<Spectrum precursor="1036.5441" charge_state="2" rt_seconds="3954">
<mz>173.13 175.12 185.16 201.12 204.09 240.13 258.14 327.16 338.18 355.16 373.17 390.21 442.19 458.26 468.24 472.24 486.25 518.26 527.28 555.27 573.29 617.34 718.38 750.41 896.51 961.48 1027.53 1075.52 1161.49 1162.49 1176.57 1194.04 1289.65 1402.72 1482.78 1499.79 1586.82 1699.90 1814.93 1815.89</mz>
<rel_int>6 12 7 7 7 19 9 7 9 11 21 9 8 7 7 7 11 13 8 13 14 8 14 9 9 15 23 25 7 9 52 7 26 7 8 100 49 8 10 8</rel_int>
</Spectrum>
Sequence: EKDISPLLTNGWTVQTNR
Probability correct: 0.99
Competing matches: none
Chemical formula: C90H146N26O30; Monoisotopic mass: 2071.0698 Da; Mass error: +1.8 ppm; Share of listed intensity explained: 84%; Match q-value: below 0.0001; Precursor neutral mass: 2071.074 Da
Fragment assignments: 175.12 (y1), 390.21 (y3), 518.26 (y4), 617.34 (y5), 718.38 (y6), 961.48 (y8), 1075.52 (y9), 1176.57 (y10), 1289.65 (y11), 1402.72 (y12), 1499.79 (y13), 1586.82 (y14), 1699.90 (y15), 1814.93 (y16), 258.14 (b2), 373.17 (b3), 486.25 (b4), 573.29 (b5), 896.51 (b8), 1482.78 (y13-NH3), 240.13 (b2-H2O), 355.16 (b3-H2O), 468.24 (b4-H2O), 555.27 (b5-H2O), 1027.53 (precursor-H2O^2), 173.13 (internal IS-CO), 201.12 (internal IS)

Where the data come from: Taxonomy: Nasonia vitripennis. enzyme=trypsin. Acquired on Q Exactive HF.